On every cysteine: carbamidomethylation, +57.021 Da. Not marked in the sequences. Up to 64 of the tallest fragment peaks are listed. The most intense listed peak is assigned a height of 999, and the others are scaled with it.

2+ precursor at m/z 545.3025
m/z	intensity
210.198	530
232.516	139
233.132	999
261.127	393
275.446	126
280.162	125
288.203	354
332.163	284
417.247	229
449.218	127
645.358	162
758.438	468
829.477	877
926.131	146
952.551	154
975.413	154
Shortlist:
1) M[Oxidation]IALIDEIR, probability 99%
Mods: oxidation on M1
Molecular formula: C47H84N12O15S
Calculated monoisotopic mass: 1088.5900 Da
Share of listed intensity explained: 71%
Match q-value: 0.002
Protein: Chorismate synthase (aroC, B1XIM6)
Neutral mass: 1088.590 Da
What each peak is:
| m/z | ion |
|---|---|
| 233.13 | a2 |
| 261.13 | b2 |
| 288.20 | y2 |
| 332.16 | b3 |
| 417.25 | y3 |
| 645.36 | y5 |
| 758.44 | y6 |
| 829.48 | y7 |

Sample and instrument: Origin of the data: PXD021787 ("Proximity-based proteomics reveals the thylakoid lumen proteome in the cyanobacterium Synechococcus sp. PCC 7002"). Species listed for the study: Synechococcus sp. and Picosynechococcus sp. PCC 7002. APEX2 proximity labelling was used to map the thylakoid lumen proteome of the cyanobacterium Synechococcus sp. PCC 7002. Biotinylated proteins from cells expressing lumen-targeted PsbU-APEX2 were compared with those from cells expressing cytoplasmic GFP-APEX2 (two independent samples each) by label-free proteomics. Sample conditions: strain: PCC 7002; material: cells; medium: A+ medium, 37 °C, continuous light; treatment: biotin-phenol 2.5 mM 30 min then H2O2 10 mM 1 min (APEX2 labelling); extract: streptavidin enrichment of biotinylated proteins, on-bead trypsin digest. Digestion of the proteins employed trypsin. The mass spectrometer was Q Exactive HF-X. Processing: isotope clusters collapsed and converted to charge 1; other peaks left as measured.